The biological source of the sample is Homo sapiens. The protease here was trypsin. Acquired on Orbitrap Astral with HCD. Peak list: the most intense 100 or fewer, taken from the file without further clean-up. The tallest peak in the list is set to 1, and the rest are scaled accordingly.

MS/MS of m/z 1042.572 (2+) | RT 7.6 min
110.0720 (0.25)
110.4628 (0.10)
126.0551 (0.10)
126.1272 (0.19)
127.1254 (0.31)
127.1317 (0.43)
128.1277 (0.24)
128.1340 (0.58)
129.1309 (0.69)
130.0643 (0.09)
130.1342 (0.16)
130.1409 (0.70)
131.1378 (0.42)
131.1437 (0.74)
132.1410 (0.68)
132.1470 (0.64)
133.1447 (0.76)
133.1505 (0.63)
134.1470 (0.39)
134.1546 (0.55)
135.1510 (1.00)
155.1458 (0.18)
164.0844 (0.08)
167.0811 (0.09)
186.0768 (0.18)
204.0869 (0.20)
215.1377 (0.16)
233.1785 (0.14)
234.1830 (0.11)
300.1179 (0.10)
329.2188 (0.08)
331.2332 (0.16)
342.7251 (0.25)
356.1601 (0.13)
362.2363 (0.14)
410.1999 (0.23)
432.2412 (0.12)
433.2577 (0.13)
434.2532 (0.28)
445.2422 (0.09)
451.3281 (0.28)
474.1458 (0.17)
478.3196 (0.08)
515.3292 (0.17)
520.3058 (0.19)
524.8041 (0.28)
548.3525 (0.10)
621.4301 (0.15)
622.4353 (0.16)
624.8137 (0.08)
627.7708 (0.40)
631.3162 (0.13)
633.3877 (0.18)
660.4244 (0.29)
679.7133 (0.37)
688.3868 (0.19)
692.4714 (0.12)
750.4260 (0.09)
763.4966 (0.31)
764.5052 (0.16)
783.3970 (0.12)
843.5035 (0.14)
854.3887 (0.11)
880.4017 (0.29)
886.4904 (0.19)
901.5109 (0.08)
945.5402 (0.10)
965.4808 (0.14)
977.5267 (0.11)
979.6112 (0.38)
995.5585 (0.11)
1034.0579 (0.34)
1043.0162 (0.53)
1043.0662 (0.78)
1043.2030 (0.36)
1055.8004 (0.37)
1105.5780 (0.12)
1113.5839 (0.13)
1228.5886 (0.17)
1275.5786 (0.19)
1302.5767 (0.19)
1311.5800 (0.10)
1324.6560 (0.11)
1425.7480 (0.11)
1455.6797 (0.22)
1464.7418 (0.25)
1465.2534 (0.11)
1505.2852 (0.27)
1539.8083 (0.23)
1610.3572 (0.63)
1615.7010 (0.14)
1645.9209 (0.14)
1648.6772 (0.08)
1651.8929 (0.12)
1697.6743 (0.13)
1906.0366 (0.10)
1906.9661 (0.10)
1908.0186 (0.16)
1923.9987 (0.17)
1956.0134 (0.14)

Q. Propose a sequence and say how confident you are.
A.
* [+304.2071]-ELLSNDESEAAGLK[+304.2071]: almost certain, 99%

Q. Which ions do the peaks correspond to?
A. 126.1272 [tag reporter]; 127.1254 [tag reporter]; 127.1317 [tag reporter]; 128.1277 [tag reporter]; 128.1340 [tag reporter]; 129.1309 [tag reporter]; 130.1342 [tag reporter]; 130.1409 [tag reporter]; 131.1378 [tag reporter]; 131.1437 [tag reporter]; 132.1410 [tag reporter]; 132.1470 [tag reporter]; 133.1447 [tag reporter]; 133.1505 [tag reporter]; 134.1470 [tag reporter]; 134.1546 [tag reporter]; 135.1510 [tag reporter]; 434.2532 [b1]; 451.3281 [y1]; 621.4301 [y3]; 660.4244 [b3]; 692.4714 [y4]; 763.4966 [y5]; 764.5052 [y5 iso1]; 843.5035 [b5-18]; 1034.0579 [parent-17(2+)]; 1105.5780 [b7]

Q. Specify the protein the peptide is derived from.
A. PH and SEC7 domain-containing protein 3 (PSD3, Q9NYI0), residues 994 to 1007.